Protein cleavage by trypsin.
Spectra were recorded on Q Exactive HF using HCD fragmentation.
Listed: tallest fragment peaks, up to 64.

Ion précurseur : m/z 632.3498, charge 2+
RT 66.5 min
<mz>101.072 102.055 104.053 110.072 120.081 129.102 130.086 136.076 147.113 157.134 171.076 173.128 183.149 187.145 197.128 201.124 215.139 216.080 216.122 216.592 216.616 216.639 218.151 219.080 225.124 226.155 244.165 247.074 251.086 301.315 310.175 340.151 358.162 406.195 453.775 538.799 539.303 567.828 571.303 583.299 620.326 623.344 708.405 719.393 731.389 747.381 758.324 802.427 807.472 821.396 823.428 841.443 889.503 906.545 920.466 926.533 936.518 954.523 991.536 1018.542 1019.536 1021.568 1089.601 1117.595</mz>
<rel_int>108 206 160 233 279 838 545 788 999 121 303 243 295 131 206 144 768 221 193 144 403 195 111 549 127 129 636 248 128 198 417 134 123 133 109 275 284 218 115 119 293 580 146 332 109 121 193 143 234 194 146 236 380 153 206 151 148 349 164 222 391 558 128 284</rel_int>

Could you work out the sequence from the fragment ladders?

The precursor is at m/z 632.3498, its charge is 2+, and its neutral mass is 1262.685 Da.

Reading the y ions from the C-terminus, with water plus a proton (19.018) as the start:
y1 147.113: +128.095 = K
y2 310.175: +163.062 = Y
y 708.405: +398.230 = a gap, left open
y 807.472: +99.067 = V
y 906.545: +99.073 = V
y 1021.568: +115.023 = D
Beyond the last y ion, up to the whole peptide (MH+): 242.12 = possibly E + L/I, or K + N

b series (read from the N-terminus; start 1.007, a proton):
b 358.162: +357.155 = a gap, left open
b 841.443: +483.281 = a gap, left open
b 954.523: +113.080 = L/I
b 1117.595: +163.072 = Y
From the last b ion to the whole peptide (MH+ - H2O): 128.09 = K

Across the two ladders, b 841.443 to the complement of y 708.405: 285.15 = possibly E + R, or V + W

Combined: <242.12>DVV<285.15>LYK. These steps give only the mass of each gap. Mass does not tell L from I, so L stands for either.

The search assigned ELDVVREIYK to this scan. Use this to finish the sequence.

EL weighs 242.127, for the gap of 242.12.
RE weighs 285.144, for the gap of 285.15.
The whole peptide comes to 1262.687 Da, against 1262.685 measured.

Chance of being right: 99%
Explained peaks:
| m/z | ion |
|---|---|
| 102.055 | a1 |
| 129.102 | y1-18 |
| 130.086 | y1-17 |
| 136.076 | imm Y |
| 147.113 | y1 |
| 215.139 | a2 |
| 225.124 | b2-18 |
| 310.175 | y2 |
| 340.151 | b3-18 |
| 358.162 | b3 |
| 406.195 | int. EIY |
| 453.775 | y7^2+ |
| 567.828 | y9^2+ |
| 623.344 | p-18^2+ |
| 708.405 | y5 |
| 807.472 | y6 |
| 823.428 | b7-18 |
| 841.443 | b7 |
| 889.503 | y7-17 |
| 906.545 | y7 |
| 926.533 | a8 |
| 936.518 | b8-18 |
| 954.523 | b8 |
| 1021.568 | y8 |
| 1089.601 | a9 |
| 1117.595 | b9 |